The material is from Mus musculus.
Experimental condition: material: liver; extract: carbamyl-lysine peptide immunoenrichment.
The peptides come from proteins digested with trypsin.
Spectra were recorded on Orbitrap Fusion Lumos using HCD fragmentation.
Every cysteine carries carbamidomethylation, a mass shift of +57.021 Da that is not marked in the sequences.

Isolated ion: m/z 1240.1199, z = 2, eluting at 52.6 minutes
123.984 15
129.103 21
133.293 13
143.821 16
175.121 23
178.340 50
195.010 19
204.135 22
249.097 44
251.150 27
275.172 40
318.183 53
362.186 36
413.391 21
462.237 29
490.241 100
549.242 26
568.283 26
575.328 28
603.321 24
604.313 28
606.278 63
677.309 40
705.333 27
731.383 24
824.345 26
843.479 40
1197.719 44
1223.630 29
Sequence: [-17.0265]-QHLQIQSSQSNLNEAIMDLAAGK (fairly confident, 90%)
Calculated monoisotopic mass: 2478.2173 Da
Share of listed intensity explained: 36%
Bond coverage: 7 of 22
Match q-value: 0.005
Organism: Mus musculus
Measured neutral mass: 2478.225 Da
Ions assigned:
b4: 490.241
b2: 249.097
y3: 275.172
b3: 362.186
a5: 575.328
b6: 731.383
b5: 603.321
y2: 204.135
y1-H2O: 129.103